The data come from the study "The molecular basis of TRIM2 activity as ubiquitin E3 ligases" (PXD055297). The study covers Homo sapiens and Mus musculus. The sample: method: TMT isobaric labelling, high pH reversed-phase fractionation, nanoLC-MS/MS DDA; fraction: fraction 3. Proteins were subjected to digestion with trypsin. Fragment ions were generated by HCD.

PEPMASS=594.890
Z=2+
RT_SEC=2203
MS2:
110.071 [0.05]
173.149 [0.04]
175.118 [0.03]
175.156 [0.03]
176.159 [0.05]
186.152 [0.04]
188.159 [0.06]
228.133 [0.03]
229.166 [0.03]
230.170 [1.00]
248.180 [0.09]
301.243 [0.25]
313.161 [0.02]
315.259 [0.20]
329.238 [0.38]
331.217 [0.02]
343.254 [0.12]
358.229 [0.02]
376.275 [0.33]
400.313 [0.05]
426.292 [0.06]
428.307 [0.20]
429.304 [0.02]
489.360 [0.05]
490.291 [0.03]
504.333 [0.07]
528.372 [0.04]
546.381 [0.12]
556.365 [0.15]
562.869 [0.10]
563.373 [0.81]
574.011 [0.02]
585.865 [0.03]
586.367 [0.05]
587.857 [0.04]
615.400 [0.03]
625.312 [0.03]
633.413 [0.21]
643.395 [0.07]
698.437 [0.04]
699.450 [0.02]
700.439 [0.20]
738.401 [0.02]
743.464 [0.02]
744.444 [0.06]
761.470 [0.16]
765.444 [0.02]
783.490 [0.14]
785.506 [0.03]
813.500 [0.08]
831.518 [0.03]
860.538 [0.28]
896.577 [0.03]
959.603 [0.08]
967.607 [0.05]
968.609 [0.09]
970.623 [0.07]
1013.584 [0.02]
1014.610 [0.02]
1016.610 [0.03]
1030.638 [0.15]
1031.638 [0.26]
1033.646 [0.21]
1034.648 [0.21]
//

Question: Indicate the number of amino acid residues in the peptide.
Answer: It has 7 residues.

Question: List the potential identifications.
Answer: {"[TMT6plex]-VVQSGIK[TMT6plex]": "99%"}

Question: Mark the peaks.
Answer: y1 +K[TMT6plex] = 376.275 | y2 +I = 489.360 | y3 +G = 546.381 | y4 +S = 633.413 | y5 +Q = 761.470 | y6 +V = 860.538 | b1 +[TMT6plex]-V = 329.238 | b2 +V = 428.307 | b3 +Q = 556.365 | b4 +S = 643.395 | b6 +GI = 813.500 | y4-H2O = 615.400 | y5-H2O = 743.464 | y5-NH3 = 744.444 | a1 = 301.243 | a2 = 400.313 | a3 = 528.372 | a6 = 785.506 | intact tag = 230.170

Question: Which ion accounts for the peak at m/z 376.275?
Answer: It is y1 at m/z 376.275: the last residue (K), charge 1+.

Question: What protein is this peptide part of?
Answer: Histone-lysine N-methyltransferase EHMT2 (EHMT2, Q96KQ7, Homo sapiens), residues 1031 to 1037 (shared; other genes: 1).

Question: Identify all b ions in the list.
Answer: b1, b2, b3, b4 and b6.

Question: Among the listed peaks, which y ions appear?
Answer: y1, y2, y3, y4, y5 and y6.